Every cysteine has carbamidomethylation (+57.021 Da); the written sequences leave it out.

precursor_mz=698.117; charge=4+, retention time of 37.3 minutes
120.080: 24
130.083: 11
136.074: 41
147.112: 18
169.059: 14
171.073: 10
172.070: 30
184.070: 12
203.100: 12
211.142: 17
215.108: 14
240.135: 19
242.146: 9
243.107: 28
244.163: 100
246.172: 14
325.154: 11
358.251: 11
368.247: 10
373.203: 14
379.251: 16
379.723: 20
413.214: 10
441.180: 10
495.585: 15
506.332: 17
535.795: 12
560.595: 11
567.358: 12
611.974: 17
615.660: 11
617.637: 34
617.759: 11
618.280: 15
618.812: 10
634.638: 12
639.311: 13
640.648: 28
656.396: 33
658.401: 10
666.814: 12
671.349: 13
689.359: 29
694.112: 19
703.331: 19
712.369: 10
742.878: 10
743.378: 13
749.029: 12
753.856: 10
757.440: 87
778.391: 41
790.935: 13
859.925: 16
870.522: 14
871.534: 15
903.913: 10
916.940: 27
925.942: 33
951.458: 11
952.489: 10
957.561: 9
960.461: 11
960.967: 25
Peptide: IQFHNVKPEYLDAYNSLTEAVLPK - highly likely
Molecular formula: C129H197N31O38
Theoretical neutral mass: 2788.4436 Da
Matched intensity: 44%
Cleavages seen: 10 of 23
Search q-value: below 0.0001
Order not fixed by the main ion series: I1-Q2, F3-D12, E19-L22
Peaks accounted for: 244.163 = y2, 757.440 = y7, 778.391 = b13^2, 136.074 = immonium Y, 656.396 = y6, 640.648 = b16^3, 916.940 = b15^2, 120.080 = immonium F, 147.112 = y1, 211.142 = internal LP, 859.925 = b14^2, 495.585 = b12^3, 870.522 = y8, 743.378 = b12^2 13C, 130.083 = y1-NH3, 960.461 = b16^2, 951.458 = b16-H2O^2, 742.878 = b12^2, 957.561 = y9, 242.146 = b2

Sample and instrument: The sample derives from Homo sapiens. Recorded for this sample: strain: HepaRG; material: differentiated HepaRG cells. Protein digestion was performed with trypsin. For these measurements the instrument was 6550 iFunnel Q-TOF LC/MS.